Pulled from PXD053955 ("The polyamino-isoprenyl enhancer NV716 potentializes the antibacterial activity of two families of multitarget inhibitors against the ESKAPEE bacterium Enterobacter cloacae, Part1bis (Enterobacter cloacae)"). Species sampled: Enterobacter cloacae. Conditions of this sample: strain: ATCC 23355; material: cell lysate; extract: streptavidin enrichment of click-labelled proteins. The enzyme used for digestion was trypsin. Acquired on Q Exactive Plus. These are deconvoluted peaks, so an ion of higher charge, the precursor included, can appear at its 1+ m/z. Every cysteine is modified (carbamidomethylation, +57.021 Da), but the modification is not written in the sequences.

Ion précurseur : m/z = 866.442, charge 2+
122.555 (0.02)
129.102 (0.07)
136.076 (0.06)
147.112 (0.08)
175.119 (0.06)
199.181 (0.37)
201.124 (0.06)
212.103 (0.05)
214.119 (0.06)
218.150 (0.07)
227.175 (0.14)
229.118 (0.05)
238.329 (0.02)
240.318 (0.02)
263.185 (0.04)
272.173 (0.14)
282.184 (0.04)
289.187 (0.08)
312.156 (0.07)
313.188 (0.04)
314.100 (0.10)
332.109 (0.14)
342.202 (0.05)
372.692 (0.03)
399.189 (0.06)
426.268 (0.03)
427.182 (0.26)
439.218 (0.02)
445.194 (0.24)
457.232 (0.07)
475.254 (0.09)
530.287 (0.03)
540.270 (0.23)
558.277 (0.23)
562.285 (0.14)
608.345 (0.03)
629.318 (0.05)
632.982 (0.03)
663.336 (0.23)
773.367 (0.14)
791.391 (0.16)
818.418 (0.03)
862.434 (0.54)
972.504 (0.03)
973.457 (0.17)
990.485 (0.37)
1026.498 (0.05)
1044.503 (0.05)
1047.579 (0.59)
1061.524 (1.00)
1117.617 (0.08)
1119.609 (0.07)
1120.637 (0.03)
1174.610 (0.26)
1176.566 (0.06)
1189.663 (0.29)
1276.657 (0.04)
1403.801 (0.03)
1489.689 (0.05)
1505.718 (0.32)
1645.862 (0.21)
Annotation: 147.112 is y1 +K, 218.150 is y2 +A, 289.187 is y3 +A, 475.254 is y5 +GE, 562.285 is y6 +S, 663.336 is y7 +T, 791.391 is y8 +Q, 862.434 is y9 +A, 990.485 is y10 +Q, 1061.524 is y11 +A, 1174.610 is y12 +I, 1505.718 is y15 +DDT, 227.175 is b2 +LI, 342.202 is b3 +D, 457.232 is b4 +D, 558.277 is b5 +T, 129.102 is y1-H2O, 201.124 is y2-NH3, 973.457 is y10-NH3, 1044.503 is y11-NH3, 629.318 is y13-H2O++, 439.218 is b4-H2O, 540.270 is b5-H2O, 199.181 is a2, 530.287 is a5, 229.118 is ID internal, 313.188 is IAQ internal, 314.100 is DDT-H2O internal, 332.109 is DDT internal, 445.194 is IDDT internal
Likeliest peptide: LIDDTIAQAQTSGEAAK (prob. 99%)
Cleavages seen: 14 of 16